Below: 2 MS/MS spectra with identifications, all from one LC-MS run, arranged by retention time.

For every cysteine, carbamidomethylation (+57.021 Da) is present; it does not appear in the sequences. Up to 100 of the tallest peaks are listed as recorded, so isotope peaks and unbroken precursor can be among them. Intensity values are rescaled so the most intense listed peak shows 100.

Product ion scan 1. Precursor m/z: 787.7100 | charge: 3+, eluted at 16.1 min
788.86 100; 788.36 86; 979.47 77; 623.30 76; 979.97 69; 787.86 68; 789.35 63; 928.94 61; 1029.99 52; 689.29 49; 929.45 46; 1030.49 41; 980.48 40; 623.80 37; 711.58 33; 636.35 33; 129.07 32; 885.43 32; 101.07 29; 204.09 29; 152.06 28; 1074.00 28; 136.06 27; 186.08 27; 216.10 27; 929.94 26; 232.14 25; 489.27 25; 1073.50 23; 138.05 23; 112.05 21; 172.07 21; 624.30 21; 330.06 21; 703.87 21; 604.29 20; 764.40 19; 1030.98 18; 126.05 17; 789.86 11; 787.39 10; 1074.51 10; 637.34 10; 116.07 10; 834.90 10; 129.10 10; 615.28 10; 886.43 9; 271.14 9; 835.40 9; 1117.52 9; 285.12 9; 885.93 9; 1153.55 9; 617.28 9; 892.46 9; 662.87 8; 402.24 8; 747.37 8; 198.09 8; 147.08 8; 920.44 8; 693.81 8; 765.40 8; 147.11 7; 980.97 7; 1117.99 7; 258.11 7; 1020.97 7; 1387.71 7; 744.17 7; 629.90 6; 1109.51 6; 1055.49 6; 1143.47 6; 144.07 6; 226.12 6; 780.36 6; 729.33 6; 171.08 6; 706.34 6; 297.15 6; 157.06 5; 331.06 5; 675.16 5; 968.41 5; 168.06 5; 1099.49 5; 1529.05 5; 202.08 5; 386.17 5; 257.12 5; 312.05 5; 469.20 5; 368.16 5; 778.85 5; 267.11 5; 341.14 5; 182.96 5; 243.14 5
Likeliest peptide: GASSTTSTGRSSQSSSQQFSGIGR (99%)
Formula: C92H153N33O40 | Bonds covered: 14 of 23
Assigned peaks:
101.07 → a2
129.07 → b2
198.09 → b3-H2O
216.10 → b3
232.14 → y2
257.12 → QQ internal
285.12 → b4-H2O
386.17 → b5-H2O
402.24 → y4
489.27 → y5
636.35 → y6
747.37 → y7-NH3
764.40 → y7
765.40 → y7 M+1
834.90 → y16 2+
835.40 → y16 2+ M+1
885.43 → y17 2+
885.93 → y17 2+ M+1
886.43 → y17 2+ M+2
892.46 → y8
920.44 → y18-NH3 2+
928.94 → y18 2+
929.45 → y18 2+ M+1
979.47 → y19 2+
979.97 → y19 2+ M+1
980.48 → y19 2+ M+2
980.97 → y19 2+ M+3
1020.97 → y20-H2O 2+
1029.99 → y20 2+
1030.49 → y20 2+ M+1
1073.50 → y21 2+
1074.00 → y21 2+ M+1
1074.51 → y21 2+ M+2
1153.55 → y11

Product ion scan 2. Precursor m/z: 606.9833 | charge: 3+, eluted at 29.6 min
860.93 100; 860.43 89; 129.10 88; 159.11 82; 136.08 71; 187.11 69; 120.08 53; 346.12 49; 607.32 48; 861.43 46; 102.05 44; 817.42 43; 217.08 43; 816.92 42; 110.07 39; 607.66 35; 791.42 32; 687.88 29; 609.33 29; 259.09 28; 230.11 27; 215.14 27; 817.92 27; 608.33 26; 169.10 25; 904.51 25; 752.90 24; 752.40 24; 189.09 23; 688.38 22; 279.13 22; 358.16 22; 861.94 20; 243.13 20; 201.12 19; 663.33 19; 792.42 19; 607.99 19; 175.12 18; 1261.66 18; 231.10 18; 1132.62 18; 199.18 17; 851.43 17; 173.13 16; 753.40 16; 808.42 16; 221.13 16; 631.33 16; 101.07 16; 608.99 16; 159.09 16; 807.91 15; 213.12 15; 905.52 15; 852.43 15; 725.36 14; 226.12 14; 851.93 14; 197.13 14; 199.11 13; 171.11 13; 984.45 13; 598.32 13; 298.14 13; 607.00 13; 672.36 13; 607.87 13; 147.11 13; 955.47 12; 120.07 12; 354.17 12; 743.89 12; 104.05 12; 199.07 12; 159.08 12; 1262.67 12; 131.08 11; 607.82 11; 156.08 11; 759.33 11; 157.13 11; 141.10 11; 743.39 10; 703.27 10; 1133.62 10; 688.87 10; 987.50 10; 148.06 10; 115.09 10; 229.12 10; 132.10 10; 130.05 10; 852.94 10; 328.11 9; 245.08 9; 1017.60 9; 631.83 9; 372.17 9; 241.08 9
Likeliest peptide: VSEEIEDIIKKGETQT (99%)
Formula: C77H131N19O31 | Bonds covered: 11 of 15
Assigned peaks:
101.07 → immonium Q
102.05 → y1-H2O
120.07 → y1
159.11 → a2
169.10 → b2-H2O
187.11 → b2
230.11 → y2-H2O
231.10 → y2-NH3
298.14 → b3-H2O
328.11 → SEE-H2O internal
346.12 → SEE internal
354.17 → EEI-H2O internal
358.16 → IED internal
372.17 → EEI internal
631.33 → y11 2+
631.83 → y11 2+ M+1
663.33 → y6
687.88 → y12 2+
688.38 → y12 2+ M+1
743.39 → y13-H2O 2+
743.89 → y13-NH3 2+
752.40 → y13 2+
752.90 → y13 2+ M+1
753.40 → y13 2+ M+2
791.42 → y7
792.42 → y7 M+1
807.91 → y14-H2O 2+
808.42 → y14-H2O 2+ M+1
816.92 → y14 2+
817.42 → y14 2+ M+1
817.92 → y14 2+ M+2
851.43 → y15-H2O 2+
851.93 → y15-H2O 2+ M+1
852.43 → y15-H2O 2+ M+2
852.94 → y15-H2O 2+ M+3
860.43 → y15 2+
860.93 → y15 2+ M+1
861.43 → y15 2+ M+2
861.94 → y15 2+ M+3
904.51 → y8
905.52 → y8 M+1
1017.60 → y9
1132.62 → y10
1133.62 → y10 M+1
1261.66 → y11
1262.67 → y11 M+1

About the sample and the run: The sample under study is from Homo sapiens. Precursor fragmentation: HCD.